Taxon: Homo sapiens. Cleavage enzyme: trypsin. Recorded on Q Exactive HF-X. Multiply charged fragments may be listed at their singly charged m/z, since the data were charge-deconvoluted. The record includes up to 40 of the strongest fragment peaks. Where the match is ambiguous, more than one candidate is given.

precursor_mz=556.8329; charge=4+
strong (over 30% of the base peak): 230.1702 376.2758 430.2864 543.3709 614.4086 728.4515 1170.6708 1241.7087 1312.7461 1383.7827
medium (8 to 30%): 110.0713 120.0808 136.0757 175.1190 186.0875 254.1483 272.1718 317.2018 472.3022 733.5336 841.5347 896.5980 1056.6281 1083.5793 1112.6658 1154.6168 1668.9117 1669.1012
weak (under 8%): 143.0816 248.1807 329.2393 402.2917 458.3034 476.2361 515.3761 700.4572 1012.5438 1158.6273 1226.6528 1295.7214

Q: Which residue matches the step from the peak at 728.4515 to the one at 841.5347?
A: The two peaks differ by 113.0832; this matches leucine or isoleucine (L/I), residue mass 113.0841.

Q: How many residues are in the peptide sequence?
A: The peptide is 14 residues long.

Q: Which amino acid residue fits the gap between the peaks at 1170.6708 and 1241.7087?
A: The two peaks differ by 71.0379; this matches alanine (A), residue mass 71.0371.

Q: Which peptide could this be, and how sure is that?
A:
1. (+229.16)-SLIANLAAANC(+57.02)YK(+229.16)K(+229.16) - firm

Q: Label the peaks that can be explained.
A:
- b5, 728.4515
- y7, 1312.7461
- intact tag, 230.1702
- b4, 614.4086
- b3, 543.3709
- y8, 1383.7827
- y6, 1241.7087
- b2, 430.2864
- y5, 1170.6708
- y1, 376.2758
- y4, 1056.6281
- prec++, 1112.6658
- y3, 896.5980
- b6, 841.5347
- y2, 733.5336
- int. AN, 186.0875
- immonium Y, 136.0757
- b1, 317.2018
- a5, 700.4572
- a3, 515.3761
- y7-NH3, 1295.7214
- a2, 402.2917
- int. AA, 143.0816

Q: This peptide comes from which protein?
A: Adenosine kinase (ADK, P55263), residues 150 to 163.

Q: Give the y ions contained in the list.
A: y1, y2, y3, y4, y5, y6, y7 and y8.

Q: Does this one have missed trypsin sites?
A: Uncut after K13; total 1.